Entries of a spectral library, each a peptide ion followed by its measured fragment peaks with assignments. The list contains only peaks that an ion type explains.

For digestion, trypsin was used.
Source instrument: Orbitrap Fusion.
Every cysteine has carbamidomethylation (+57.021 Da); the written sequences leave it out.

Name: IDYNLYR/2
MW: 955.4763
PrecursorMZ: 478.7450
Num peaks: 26
136.076 32 imm. Y
158.092 3 y1-NH3
175.119 19 y1
200.139 2 internal NL-CO
201.123 23 a2
228.134 2 internal NL
229.118 18 b2
249.160 2 internal LY-CO
251.102 5 internal DY-CO
277.155 1 internal LY
278.113 11 internal YN
279.097 3 internal DY
321.155 9 y2-NH3
338.182 12 y2
391.198 5 internal YNL
393.140 9 internal DYN
434.240 5 y3-NH3
451.266 15 y3
506.226 4 b4
548.282 11 y4-NH3
565.309 31 y4
711.346 6 y5-NH3
728.373 97 y5
825.389 4 y6-H2O
826.377 6 y6-NH3
843.399 100 y6
Estimated probability: 99%

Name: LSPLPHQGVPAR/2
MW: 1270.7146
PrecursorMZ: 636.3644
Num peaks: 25
173.128 7 a2
175.119 8 y1
183.149 22 internal PL-CO
185.092 5 internal SP
207.124 4 internal PH-CO
211.144 14 internal PL
235.119 30 internal PH
280.165 23 b3-H2O
298.176 13 b3
326.182 6 y3-NH3
343.209 19 y3
363.175 7 internal PHQ
382.712 27 y7++
431.238 72 y8++
499.299 28 y5
519.267 9 internal PHQGV
536.307 15 y10++
579.820 7 y11++
610.331 7 y6-NH3
627.356 38 y6
764.418 12 y7
844.448 7 y8-NH3
861.469 100 y8
1071.605 14 y10
1072.603 16 y10 isotope
Estimated probability: 99%

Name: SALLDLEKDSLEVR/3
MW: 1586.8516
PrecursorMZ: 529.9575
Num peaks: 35
131.081 100 a2
157.133 8 internal AL-CO
159.076 48 b2
175.119 23 y1
185.128 6 internal AL
199.180 37 internal LL-CO
201.123 23 internal SL
227.175 10 internal LL
229.118 25 internal LD
243.133 7 internal LE
272.160 23 b3
274.187 57 y2
342.202 31 internal LLD
358.160 8 internal DLE
403.230 14 y3
423.738 17 y7++
471.245 11 internal LDLE
479.253 6 y8-H2O++
488.259 11 y8++
516.314 11 y4
544.800 31 y9++
585.335 9 y5-H2O
593.804 11 y10-NH3++
602.315 81 y10++
603.351 39 y5
649.851 7 y11-H2O++
650.351 8 y11-H2O++ isotope
658.856 87 y11++
715.398 60 y12++
718.373 84 y6
750.917 9 y13++
846.469 56 y7
975.510 47 y8
1088.596 10 y9
1203.620 24 y10
Estimated probability: 99%

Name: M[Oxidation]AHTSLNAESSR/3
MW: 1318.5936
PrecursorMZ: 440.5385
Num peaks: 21
158.092 20 y1-NH3
175.119 28 y1
244.140 5 y2-H2O
245.124 11 y2-NH3
262.151 13 y2
292.140 8 b3-CH4SO
332.156 8 y6++
349.182 100 y3
356.139 10 b3
457.186 7 b4
460.214 21 y4-H2O
478.226 48 y4
480.222 9 b5-CH4SO
526.208 26 b5-H2O
544.218 26 b5
549.263 46 y5
639.293 15 b6-H2O
646.280 17 y6-NH3
657.305 12 b6
663.306 18 y6
771.348 13 b7
Estimated probability: 95%